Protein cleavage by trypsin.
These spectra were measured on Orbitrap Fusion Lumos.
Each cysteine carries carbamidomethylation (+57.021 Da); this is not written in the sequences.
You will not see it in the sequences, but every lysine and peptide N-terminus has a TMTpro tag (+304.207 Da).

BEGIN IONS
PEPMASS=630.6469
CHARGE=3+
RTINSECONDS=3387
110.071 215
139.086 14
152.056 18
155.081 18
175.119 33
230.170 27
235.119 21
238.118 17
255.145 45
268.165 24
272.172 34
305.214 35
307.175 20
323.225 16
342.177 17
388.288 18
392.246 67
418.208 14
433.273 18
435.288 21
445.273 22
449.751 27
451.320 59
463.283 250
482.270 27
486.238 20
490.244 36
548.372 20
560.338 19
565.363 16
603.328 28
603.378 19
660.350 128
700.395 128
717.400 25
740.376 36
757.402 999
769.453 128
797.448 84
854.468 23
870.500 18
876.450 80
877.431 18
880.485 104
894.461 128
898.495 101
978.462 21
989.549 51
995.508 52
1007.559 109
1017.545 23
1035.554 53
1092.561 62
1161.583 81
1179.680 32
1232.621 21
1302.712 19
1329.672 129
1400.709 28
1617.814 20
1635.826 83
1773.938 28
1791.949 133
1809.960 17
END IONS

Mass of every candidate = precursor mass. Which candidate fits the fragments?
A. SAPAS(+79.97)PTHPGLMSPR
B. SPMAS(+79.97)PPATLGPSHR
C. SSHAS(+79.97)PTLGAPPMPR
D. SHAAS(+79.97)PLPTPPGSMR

Which one? A, SAPAS(+79.97)PTHPGLMSPR. Matches among the b and y ions: 12 for A, 2 for B, 3 for C and 2 for D.

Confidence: 0.99
Matched peaks:
110.071 → H immonium
155.081 → int. PG
175.119 → y1
235.119 → int. HP
255.145 → y2-NH3
268.165 → int. PGL
272.172 → y2
305.214 → intact tag
342.177 → y3-NH3
392.246 → b1
435.288 → a2
445.273 → b2-H2O
463.283 → b2
486.238 → int. PGLMS
490.244 → y4
560.338 → b3
603.328 → y5
660.350 → y6
700.395 → b5-H3PO4
740.376 → y7-NH3
757.402 → y7
797.448 → b6-H3PO4
876.450 → y8-H2O
894.461 → y8
898.495 → b7-H3PO4
978.462 → b7-H2O
995.508 → y9
1035.554 → b8-H3PO4
1092.561 → y10
1161.583 → y11-H3PO4
1232.621 → y12-H3PO4
1302.712 → b11-H3PO4
1329.672 → y13-H3PO4